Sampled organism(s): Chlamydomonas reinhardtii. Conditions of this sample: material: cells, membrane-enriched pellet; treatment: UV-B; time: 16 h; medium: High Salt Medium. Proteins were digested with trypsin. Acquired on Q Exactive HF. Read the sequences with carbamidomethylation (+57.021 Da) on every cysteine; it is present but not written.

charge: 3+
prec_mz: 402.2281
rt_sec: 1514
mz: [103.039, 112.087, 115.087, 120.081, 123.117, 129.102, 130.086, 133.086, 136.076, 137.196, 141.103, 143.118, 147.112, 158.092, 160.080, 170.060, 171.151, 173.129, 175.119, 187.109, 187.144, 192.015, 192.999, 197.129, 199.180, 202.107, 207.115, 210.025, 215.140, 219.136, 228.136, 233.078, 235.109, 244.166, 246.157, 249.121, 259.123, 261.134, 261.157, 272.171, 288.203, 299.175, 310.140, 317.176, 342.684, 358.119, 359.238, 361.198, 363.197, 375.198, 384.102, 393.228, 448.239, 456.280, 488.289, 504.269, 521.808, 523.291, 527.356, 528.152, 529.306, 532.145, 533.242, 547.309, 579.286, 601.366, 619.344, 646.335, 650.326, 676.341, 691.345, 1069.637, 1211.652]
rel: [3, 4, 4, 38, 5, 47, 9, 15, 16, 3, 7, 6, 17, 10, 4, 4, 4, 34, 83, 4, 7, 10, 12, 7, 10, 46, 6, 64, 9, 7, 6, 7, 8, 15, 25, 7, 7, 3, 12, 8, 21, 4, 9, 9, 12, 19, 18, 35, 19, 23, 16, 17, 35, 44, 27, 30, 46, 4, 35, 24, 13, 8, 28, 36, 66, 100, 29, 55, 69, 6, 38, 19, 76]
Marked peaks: 112.087 = R-NH3 immonium, 120.081 = F immonium, 158.092 = y1-NH3, 175.119 = y1, 228.136 = int VAG, 246.157 = y2, 375.198 = y3, 456.280 = b4, 579.286 = y5, 650.326 = y6
Proposed sequence: KIDVVAGFEAR, confident
Chemical formula: C54H89N15O16
Error: +1.1 ppm
Protein: adenine phosphoribosyltransferase (CHLRE_17g704850v5, A8IPS8)
Protein positions: 56-66
Species: Chlamydomonas reinhardtii
Observed mass: 1203.662 Da
Residues the ladder does not order: K1-V4, G7-F8